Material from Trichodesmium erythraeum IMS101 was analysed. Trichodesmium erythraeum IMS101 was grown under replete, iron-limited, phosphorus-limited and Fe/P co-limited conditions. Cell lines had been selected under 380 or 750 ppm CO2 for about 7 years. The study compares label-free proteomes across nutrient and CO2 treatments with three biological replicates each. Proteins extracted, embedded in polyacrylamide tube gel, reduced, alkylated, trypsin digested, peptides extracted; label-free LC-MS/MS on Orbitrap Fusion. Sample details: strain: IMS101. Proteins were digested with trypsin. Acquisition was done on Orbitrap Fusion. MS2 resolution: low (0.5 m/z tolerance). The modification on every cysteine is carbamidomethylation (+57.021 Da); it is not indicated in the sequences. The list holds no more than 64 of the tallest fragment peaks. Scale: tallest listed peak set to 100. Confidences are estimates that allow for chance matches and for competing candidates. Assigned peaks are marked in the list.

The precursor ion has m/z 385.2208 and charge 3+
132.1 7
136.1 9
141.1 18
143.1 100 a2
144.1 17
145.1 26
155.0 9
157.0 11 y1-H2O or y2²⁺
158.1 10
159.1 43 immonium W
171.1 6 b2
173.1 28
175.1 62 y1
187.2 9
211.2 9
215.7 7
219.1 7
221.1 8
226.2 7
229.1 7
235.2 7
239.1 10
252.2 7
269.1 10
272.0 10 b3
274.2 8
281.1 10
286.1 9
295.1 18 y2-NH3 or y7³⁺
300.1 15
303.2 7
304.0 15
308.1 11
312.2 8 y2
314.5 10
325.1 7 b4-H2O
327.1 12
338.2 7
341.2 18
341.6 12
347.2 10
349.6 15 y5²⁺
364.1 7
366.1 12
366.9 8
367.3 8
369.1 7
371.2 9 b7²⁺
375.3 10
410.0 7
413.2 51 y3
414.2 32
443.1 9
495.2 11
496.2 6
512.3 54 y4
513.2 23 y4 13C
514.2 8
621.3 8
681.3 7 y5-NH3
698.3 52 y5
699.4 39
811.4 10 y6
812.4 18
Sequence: GITALWVTHR [very high]
Modifications: none; Elemental formula: C53H84N16O13; Monoisotopic mass: 1152.6404 Da; Mass error: +0.2 ppm; Backbone bonds with an ion: 8 of 9; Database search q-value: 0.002; Protein's organism: Trichodesmium erythraeum; Stretches of unproven order: G1-I2